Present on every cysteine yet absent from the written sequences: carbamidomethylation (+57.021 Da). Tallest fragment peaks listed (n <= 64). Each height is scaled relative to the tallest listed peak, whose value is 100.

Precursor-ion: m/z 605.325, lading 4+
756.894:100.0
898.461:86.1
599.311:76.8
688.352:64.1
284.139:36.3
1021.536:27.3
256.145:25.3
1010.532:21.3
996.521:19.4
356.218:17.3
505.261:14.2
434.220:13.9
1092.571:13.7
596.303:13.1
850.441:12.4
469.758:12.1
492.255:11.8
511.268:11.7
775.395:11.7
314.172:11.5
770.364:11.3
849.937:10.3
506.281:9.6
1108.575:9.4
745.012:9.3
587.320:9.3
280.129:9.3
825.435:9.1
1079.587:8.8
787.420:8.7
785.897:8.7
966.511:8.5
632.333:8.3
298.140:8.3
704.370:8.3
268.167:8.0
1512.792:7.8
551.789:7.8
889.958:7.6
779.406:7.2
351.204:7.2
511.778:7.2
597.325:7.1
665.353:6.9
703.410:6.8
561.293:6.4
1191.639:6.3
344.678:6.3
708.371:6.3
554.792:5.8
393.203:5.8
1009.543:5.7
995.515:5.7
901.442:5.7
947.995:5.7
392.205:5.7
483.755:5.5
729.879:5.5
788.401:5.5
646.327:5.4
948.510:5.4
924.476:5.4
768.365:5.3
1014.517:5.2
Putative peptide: ILEAPVPWPSHVAPHVPEEVSK (very strong)
Monoisotopic mass: 2417.2743 Da | Cleavages seen: 13 of 21 | Protein: Serine/threonine kinase family protein (MXAN_0018, Q1DGC2) | Location: 251-272 | Taxon: Myxococcus xanthus | Measured neutral mass: 2417.271 Da | Residues whose order the peaks leave open: I1-E3, S10-H11, P17-K22
Annotation:
688.35  y6
344.68  y6²⁺
787.42  y7
924.48  y8
1021.54  y9
511.27  y9²⁺
1092.57  y10
1191.64  y11
708.37  y13²⁺
1512.79  y14
756.89  y14²⁺
849.94  y15²⁺
898.46  y16²⁺
599.31  y16³⁺
948.00  y17²⁺
632.33  y17³⁺
996.52  y18²⁺
356.22  b3
587.32  y11-H2O²⁺
256.15  internal PW-CO
268.17  internal APV
280.13  internal EAP-H2O
284.14  internal PW
298.14  internal EAP
314.17  internal LEA
492.26  internal PSHVA
850.44  y15²⁺ 13C

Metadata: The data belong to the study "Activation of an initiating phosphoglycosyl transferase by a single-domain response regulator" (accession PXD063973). Sampled organism(s): Myxococcus xanthus DK 1622. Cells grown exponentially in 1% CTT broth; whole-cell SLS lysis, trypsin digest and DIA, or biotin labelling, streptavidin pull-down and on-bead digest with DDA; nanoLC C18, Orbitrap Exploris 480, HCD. Conditions of this sample: strain: DK1622 background; material: cells. Digestion: trypsin. Fragmentation was carried out by HCD, with Orbitrap Exploris 480 as the instrument.